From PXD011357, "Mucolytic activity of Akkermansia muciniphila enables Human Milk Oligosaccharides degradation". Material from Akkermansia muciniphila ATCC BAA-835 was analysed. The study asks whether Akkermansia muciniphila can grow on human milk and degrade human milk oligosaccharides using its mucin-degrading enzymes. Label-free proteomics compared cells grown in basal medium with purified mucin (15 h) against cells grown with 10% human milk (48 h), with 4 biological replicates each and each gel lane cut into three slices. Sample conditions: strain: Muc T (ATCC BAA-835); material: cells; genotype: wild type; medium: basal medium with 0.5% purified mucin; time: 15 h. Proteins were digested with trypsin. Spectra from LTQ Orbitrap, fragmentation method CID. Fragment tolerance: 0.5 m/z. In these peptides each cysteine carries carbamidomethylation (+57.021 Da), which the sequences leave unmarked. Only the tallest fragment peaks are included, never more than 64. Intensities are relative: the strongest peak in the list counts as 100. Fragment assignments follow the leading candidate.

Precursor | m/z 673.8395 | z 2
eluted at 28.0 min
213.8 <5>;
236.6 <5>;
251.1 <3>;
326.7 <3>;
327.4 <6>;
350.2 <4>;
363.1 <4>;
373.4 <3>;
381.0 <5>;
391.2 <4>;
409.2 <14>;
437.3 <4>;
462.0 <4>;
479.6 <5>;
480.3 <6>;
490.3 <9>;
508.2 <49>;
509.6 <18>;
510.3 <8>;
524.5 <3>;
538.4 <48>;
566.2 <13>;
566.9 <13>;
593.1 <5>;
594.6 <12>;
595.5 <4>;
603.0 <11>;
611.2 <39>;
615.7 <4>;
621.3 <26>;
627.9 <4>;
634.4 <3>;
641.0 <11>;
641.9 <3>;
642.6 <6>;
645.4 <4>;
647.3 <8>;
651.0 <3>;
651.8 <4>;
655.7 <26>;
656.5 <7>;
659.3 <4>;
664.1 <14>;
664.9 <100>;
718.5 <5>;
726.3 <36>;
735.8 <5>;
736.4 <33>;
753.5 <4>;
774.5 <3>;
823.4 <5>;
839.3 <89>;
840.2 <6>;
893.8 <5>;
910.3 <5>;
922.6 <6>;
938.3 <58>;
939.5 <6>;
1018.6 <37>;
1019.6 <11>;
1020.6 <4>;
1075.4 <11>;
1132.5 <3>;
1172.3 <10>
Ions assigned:
b4-H2O 391.2
b4 409.2
y3 437.3
a5 480.3
b5-H2O 490.3
b5 508.2
y9 2+ 538.4
y5-H2O 593.1
y10 2+ 594.6
y5 611.2
b6 621.3
y11 2+ 645.4
parent-H2O 2+ 664.9
y6 726.3
b7 736.4
b8 823.4
y7 839.3
y7 M+1 840.2
b9 910.3
y8 938.3
y8 M+1 939.5
y9 1075.4
b11 1172.3
Best match: GTLHVLDSSFDR (secure, 99%)
Mods: none
Monoisotopic mass: 1345.6626 Da
Matched intensity: 66%
Bond coverage: 10 of 11
From protein: Phosphoglucomutase/phosphomannomutase alpha/beta/alpha domain I (Amuc_0155, B2ULV5)
Organism: Akkermansia muciniphila
Neutral mass: 1345.664 Da